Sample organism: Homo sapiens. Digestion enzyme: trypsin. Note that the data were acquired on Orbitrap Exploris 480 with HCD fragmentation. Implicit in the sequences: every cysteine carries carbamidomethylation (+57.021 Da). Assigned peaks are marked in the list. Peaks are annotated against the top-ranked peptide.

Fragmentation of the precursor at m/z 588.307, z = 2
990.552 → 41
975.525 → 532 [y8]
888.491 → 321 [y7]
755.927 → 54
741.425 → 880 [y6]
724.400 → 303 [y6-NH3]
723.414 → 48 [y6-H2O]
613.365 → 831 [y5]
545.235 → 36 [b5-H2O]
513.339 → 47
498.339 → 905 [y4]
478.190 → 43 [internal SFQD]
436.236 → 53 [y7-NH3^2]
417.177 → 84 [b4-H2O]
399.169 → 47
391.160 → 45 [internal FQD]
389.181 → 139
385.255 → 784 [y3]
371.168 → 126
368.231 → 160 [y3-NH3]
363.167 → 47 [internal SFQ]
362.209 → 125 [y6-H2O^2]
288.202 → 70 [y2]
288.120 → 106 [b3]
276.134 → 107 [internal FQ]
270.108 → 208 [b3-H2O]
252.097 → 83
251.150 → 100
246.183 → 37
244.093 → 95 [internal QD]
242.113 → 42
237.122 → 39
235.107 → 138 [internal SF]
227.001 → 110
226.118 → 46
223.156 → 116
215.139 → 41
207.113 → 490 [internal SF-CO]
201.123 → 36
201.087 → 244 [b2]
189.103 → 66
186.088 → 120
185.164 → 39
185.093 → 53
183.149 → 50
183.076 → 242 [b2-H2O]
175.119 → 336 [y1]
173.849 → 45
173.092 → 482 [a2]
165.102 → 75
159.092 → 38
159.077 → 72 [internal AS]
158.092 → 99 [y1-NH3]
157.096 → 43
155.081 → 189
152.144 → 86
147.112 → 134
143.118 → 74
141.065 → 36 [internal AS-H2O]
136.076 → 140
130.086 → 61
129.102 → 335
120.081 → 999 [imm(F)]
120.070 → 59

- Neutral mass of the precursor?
  Computed: 1174.599 Da. Method: (m/z − 1.00728) × 2.

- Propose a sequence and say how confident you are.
  EASFQDLPLR
Estimated confidence: 99%

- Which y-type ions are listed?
  y1, y2, y3, y4, y5, y6, y7 and y8.

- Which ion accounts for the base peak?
  m/z 120.081: imm(F), the immonium ion of phenylalanine.

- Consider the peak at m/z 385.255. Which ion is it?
  Peak m/z 385.255 -> y3: the last 3 residues (PLR), charge 1+.

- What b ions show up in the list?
  b2 and b3.